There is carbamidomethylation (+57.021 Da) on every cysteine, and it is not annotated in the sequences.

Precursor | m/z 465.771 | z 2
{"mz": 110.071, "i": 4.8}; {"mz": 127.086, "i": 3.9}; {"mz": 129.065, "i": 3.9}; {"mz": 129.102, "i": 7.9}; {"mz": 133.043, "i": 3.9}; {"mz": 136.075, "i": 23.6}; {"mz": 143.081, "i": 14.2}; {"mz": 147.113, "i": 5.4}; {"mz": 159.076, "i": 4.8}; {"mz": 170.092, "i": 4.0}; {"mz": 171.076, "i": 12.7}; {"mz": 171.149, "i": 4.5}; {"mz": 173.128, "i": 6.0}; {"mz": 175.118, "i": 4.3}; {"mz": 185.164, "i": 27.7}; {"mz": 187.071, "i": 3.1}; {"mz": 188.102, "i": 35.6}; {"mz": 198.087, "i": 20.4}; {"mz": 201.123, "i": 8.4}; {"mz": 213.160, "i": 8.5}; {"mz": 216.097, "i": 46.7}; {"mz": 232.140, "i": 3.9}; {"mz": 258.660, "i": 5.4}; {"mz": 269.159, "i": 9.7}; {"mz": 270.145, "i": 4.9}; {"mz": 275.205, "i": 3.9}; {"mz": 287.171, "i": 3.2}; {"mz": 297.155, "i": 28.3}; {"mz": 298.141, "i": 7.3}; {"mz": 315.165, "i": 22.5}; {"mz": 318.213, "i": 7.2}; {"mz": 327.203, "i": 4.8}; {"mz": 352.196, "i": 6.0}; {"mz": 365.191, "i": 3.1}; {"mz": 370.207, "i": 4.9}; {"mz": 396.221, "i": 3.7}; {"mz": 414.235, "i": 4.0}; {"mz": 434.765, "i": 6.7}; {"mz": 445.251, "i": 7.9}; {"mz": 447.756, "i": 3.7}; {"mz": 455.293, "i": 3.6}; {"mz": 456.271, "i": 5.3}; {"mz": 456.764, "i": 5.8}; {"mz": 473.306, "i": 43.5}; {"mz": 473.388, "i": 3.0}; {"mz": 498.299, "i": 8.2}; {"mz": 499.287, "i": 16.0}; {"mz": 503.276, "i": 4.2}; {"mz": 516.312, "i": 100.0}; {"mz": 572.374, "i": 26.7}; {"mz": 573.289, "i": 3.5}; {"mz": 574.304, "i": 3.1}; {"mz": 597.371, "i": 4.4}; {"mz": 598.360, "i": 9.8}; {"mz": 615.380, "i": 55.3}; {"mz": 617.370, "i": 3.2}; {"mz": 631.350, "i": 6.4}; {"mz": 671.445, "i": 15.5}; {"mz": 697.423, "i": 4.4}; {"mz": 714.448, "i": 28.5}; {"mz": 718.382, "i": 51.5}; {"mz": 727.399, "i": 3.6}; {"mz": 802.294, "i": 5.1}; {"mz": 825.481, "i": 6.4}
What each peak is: 175.118 is y1 +R, 445.251 is y4 +AAQ, 631.350 is y6 +SV, 718.382 is y7 +S, 213.160 is b2 +LV, 185.164 is a2, 456.764 is parent-H2O++
Top candidate: LVSSVAAQR, 90%
Mods: none
Intensity explained: 14%
Protein's organism: Homo sapiens
Neutral mass: 929.527 Da
Residues the ladder does not order: L1-V2, S4-V5, A6-Q8

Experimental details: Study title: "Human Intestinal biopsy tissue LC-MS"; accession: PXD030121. Derived from Homo sapiens. Biopsy ground in liquid nitrogen, TCA/acetone precipitation, urea solubilisation, reduction/alkylation, trypsin digestion; EASY-nLC 1200 nanoflow LC, Orbitrap Exploris 480, label-free. Proteolysis: trypsin. The instrument in this experiment was Orbitrap Exploris 480; ions were fragmented by HCD.